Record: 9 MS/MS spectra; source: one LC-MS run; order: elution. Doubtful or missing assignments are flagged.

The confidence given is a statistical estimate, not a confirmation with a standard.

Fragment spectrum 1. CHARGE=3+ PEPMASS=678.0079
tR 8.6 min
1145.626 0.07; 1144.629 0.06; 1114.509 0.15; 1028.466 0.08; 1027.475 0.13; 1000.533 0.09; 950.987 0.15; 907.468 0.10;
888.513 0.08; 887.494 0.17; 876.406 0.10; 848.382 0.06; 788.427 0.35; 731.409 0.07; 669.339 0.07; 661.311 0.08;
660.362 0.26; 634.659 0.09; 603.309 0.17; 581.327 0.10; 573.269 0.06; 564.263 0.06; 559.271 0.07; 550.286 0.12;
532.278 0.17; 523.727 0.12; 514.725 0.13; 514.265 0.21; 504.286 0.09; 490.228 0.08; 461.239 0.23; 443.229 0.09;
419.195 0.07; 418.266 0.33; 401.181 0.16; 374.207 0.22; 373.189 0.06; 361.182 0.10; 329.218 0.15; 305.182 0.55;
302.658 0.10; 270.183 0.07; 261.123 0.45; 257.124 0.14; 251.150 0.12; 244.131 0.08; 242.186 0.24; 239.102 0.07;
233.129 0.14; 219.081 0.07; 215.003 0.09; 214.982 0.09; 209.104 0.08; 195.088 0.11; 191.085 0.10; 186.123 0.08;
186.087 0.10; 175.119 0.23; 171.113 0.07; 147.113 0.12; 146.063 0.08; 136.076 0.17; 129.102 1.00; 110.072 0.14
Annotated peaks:
110.072 imm. H
175.119 y1+
191.085 a2+
219.081 b2+
361.182 y3+
490.228 y4+
514.725 b11-H2O++
523.727 b11++
564.263 b12-H2O++
573.269 b12++
603.309 y5+
731.409 y6+
788.427 y7+
887.494 y8+
907.468 y18++
950.987 y19++
1144.629 y11+
1145.626 y11+ iso1
Suggested sequence: MSGGD(-18.01)HIHAGTVVGKLEGER, likely, 75% / another sequence or form, long shot, 25%

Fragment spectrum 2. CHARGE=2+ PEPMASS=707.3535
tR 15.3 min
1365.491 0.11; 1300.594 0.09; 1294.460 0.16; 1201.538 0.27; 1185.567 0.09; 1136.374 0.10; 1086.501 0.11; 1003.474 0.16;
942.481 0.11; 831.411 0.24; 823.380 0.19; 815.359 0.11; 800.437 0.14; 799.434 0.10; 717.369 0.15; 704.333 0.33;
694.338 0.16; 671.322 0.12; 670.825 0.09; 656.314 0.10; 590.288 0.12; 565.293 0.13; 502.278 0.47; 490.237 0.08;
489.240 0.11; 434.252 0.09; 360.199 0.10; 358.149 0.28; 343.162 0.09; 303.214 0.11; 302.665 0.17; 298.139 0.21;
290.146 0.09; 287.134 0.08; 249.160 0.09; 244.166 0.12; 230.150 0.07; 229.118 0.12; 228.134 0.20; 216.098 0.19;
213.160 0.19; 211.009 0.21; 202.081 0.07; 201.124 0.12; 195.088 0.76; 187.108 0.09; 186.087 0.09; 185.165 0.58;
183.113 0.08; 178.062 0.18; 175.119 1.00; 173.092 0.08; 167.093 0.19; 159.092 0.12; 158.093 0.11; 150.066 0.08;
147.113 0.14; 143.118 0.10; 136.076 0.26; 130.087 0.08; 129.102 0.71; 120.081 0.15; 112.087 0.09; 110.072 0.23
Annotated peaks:
112.087 imm. R-NH3
158.093 y1-NH3+
175.119 y1+
201.124 a2+
229.118 b2+
298.139 b3+
360.199 y3+
489.240 y4+
590.288 y5+
704.333 y6+
815.359 y7-H2O+
1003.474 y9+
1185.567 y11+
1300.594 y12+
Suggested sequence: LDS(-18.01)IGLENTEANR, very likely, 85% / another sequence or form, long shot, 15%

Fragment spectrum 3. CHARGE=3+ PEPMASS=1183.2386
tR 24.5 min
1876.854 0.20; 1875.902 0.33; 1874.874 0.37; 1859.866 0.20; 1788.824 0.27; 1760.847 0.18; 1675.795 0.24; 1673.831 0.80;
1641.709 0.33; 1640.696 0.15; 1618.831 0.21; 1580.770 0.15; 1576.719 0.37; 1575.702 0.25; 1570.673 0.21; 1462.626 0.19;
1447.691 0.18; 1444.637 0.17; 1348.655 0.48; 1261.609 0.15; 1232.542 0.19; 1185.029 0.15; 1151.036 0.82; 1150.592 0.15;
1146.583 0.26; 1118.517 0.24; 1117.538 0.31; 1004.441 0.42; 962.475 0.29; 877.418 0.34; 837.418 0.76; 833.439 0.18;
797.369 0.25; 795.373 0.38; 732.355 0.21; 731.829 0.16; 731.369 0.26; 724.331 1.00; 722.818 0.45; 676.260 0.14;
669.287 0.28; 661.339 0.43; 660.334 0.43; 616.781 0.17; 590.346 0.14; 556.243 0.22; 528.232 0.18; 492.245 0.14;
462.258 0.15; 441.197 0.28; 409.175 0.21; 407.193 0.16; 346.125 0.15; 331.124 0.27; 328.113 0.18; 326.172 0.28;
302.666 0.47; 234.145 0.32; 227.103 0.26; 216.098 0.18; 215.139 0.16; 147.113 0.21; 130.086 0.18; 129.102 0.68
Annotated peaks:
129.102 y1-H2O+
130.086 y1-NH3+
147.113 y1+
215.139 TI internal
216.098 b2+
227.103 PE internal
234.145 y2+
326.172 PEV internal
328.113 DET-H2O internal
331.124 b3+
346.125 DET internal
441.197 DPEV internal
462.258 y4+
528.232 PEVSD internal
590.346 y5+
616.781 b12++
722.818 b14-H2O++
731.829 b14++
833.439 y7+
837.418 y15++
962.475 y8+
1004.441 b10+
1117.538 b11+
1146.583 y10+
1232.542 b12+
1261.609 y11+
1348.655 y12+
1444.637 b14-H2O+
1447.691 y27++
1462.626 b14+
1575.702 b15+
1673.831 y15+
1788.824 y16+
1859.866 y17+
1874.874 b18+
Suggested sequence: SQDVHSN(-17.03)GPVLDETILADPEVSDAIENEKEVSK, likely, 70% / another sequence or form, long shot, 30%

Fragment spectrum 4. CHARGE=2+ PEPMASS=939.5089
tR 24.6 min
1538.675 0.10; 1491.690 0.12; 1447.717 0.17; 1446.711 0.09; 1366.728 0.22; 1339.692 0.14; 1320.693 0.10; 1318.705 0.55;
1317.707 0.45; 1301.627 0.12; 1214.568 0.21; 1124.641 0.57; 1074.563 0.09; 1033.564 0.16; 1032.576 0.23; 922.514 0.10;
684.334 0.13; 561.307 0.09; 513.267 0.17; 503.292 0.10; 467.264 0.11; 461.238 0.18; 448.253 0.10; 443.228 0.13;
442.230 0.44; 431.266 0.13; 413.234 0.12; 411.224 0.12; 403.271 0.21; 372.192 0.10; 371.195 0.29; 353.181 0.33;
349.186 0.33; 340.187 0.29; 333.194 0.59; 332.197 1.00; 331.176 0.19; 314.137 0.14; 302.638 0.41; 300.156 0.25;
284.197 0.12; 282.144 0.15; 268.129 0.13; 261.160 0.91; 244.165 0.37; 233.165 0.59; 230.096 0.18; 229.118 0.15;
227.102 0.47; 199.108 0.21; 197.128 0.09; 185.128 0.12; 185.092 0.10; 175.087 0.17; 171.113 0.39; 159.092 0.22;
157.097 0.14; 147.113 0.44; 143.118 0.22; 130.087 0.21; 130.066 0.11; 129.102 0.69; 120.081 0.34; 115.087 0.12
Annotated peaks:
120.081 imm. F
129.102 y1-H2O+
130.087 y1-NH3+
147.113 y1+
233.165 a2+
244.165 y2+
261.160 b2+
282.144 AVE-H2O internal
284.197 LAV internal
300.156 AVE internal
314.137 EPS internal
332.197 b3+
403.271 a4+
431.266 b4+
1032.576 y9+
1317.707 y12+
1318.705 y12+ iso1
Suggested sequence: FLAVEPSTPYNTTVLPK with an M+1 precursor, very likely, 85% / another sequence or form, long shot, 15%

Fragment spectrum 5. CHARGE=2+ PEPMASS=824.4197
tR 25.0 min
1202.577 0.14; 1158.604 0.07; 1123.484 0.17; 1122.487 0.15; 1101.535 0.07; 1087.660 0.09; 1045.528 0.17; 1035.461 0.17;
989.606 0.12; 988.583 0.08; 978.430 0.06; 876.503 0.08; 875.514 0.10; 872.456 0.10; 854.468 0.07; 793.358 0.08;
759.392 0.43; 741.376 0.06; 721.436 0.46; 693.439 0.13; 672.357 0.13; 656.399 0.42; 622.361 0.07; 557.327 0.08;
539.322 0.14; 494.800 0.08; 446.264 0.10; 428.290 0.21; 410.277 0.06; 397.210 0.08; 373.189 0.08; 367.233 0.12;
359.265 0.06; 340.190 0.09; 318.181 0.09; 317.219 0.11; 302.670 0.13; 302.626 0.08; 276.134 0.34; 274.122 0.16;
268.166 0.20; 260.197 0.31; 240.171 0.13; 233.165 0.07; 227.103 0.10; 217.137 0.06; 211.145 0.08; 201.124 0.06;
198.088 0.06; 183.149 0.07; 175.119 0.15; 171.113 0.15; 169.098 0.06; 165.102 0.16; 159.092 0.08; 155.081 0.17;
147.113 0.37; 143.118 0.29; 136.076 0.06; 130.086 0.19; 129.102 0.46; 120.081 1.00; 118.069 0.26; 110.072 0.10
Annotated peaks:
120.081 imm. F
129.102 y1-H2O+
130.086 y1-NH3+
143.118 a2+
147.113 y1+
171.113 b2+
260.197 y2+
318.181 b3+
359.265 y3+
410.277 y4-H2O+
428.290 y4+
539.322 y5-H2O+
557.327 y5+
672.357 y6+
741.376 y7-H2O+
759.392 y7+
854.468 y8-H2O+
1101.535 y10+
1202.577 y11+
Suggested sequence: GIFQTDNISDES(-18.01)VIK, very likely, 90%

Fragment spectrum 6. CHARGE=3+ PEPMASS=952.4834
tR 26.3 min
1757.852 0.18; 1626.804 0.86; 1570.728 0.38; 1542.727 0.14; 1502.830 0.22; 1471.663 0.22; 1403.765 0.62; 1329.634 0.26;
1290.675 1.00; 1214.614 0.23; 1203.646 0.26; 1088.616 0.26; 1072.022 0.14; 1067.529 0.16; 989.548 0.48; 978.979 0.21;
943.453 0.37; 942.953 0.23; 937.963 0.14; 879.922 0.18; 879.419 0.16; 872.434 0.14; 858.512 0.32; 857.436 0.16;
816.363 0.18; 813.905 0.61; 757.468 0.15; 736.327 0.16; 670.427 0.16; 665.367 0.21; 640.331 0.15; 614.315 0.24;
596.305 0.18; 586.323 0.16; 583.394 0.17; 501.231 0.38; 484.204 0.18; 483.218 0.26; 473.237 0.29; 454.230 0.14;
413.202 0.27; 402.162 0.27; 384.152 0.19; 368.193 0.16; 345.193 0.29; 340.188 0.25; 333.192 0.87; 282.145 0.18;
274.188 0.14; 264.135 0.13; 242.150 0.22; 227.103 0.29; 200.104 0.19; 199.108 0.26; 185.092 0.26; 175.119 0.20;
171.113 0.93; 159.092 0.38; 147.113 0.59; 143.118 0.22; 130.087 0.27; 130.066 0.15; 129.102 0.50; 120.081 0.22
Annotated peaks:
120.081 imm. F
129.102 y1-H2O+
130.066 y2-NH3++
130.087 y1-NH3+
143.118 a2+
147.113 y1+
171.113 b2+
200.104 GAA internal
242.150 b3+
413.202 PSLD internal
665.367 y5+
813.905 y14++
879.419 y15++
879.922 y15++ iso1
978.979 y18++
1067.529 y9+
1072.022 y20++
1214.614 y10+
1329.634 y11+
1626.804 y14+
1757.852 y15+
Suggested sequence: VAAPTTTASVGAAMPSLDFDTSVFNKEK, very likely, 90%

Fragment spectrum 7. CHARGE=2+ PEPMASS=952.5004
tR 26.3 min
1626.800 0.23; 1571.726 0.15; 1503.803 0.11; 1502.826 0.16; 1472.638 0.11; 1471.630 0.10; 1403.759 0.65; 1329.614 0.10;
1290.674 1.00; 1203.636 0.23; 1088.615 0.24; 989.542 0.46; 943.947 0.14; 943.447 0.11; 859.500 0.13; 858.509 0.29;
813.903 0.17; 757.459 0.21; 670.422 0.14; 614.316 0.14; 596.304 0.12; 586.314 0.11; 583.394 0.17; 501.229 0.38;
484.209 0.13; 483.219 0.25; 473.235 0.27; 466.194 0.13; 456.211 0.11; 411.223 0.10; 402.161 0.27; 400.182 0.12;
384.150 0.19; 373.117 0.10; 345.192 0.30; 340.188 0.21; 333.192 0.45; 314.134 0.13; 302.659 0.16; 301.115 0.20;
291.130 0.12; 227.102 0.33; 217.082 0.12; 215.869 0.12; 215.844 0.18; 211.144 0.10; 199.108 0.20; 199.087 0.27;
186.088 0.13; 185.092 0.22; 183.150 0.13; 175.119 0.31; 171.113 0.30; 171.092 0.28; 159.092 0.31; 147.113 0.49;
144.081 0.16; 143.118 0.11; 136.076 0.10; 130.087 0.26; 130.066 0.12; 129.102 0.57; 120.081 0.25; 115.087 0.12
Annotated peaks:
175.119 y1+
217.082 b2+
301.115 N(+0.98)GQ internal
384.150 b4-H2O+
400.182 N(+0.98)GQV internal
402.161 b4+
473.235 a5+
483.219 b5-H2O+
484.209 b5-NH3+
501.229 b5+
583.394 y5+
596.304 b6-H2O+
614.316 b6+
670.422 y6+
757.459 y7+
858.509 y8+
989.542 y9+
1088.615 y10+
1203.636 y11+
1290.674 y12+
1403.759 y13+
1502.826 y14+
Suggested sequence: TN(+0.98)GQVISDVMTSSPLVVR, near certain, 98%

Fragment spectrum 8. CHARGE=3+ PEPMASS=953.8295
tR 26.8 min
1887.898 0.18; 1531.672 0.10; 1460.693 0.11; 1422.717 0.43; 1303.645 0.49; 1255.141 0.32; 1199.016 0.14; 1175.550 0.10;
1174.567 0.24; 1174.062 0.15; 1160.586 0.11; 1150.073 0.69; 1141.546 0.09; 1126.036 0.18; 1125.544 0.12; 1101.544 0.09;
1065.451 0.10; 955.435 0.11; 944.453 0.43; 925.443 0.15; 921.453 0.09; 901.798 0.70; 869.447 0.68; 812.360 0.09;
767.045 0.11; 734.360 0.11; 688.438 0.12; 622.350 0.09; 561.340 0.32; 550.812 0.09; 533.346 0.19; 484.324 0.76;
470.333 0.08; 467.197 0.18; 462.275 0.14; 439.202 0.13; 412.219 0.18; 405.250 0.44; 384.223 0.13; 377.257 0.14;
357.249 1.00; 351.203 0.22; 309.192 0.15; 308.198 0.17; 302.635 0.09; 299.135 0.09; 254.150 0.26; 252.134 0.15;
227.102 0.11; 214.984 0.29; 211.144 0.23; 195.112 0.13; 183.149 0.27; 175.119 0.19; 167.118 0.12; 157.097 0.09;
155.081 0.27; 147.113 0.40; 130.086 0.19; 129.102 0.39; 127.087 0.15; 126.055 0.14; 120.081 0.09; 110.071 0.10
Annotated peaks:
120.081 imm. F
129.102 a2+
130.086 y1-NH3+
147.113 y1+
157.097 b2+
252.134 GPP internal
254.150 b3+
299.135 PSGG internal
308.198 PPL internal
351.203 b4+
357.249 y3+
405.250 PPPL internal
412.219 PSGGL internal
470.333 y4+
533.346 a6+
561.340 b6+
688.438 y6+
869.447 y25+++
901.798 y26+++
944.453 y17++
1101.544 y21++
1141.546 y22-NH3++
1150.073 y22++
1255.141 y24++
1303.645 y25++
1887.898 y17+
Suggested sequence: VGPPPLPSGGLPGTENS(+27.99)DEARDFALPLK, long shot, 20% / VGPPPLPSGGLPGT(+27.99)ENSDEARDFALPLK, long shot, 15% / another sequence or form, likely, 65%
Localization is not certain.

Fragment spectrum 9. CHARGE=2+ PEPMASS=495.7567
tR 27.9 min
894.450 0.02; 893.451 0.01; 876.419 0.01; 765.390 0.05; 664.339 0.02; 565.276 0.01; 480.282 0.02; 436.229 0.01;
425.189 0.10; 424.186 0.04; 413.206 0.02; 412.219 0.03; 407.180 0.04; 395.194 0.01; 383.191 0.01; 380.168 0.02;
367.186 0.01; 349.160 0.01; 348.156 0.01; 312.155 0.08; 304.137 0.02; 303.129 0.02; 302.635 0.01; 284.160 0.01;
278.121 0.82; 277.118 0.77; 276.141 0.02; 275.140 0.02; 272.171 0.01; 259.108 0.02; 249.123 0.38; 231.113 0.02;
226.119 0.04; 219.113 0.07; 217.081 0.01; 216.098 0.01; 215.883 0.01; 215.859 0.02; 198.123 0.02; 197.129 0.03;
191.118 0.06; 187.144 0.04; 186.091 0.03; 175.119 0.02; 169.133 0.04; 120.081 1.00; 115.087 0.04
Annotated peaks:
120.081 imm. F
175.119 y1+
198.123 a2+
226.119 b2+
383.191 y6++
436.229 y3+
565.276 y4+
664.339 y5+
765.390 y6+
876.419 y7-NH3+
893.451 y7+
Suggested sequence: PQTVENFR, very likely, 85% / another sequence or form, long shot, 15%

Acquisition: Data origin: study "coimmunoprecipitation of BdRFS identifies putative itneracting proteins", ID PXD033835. The sample material stems from Brachypodium distachyon. The sample: material: leaf; health: healthy; extract: co-immunoprecipitation eluate, in-gel trypsin digest. The protein sample was treated with trypsin for digestion. Fragmentation: HCD; instrument: Q Exactive HF.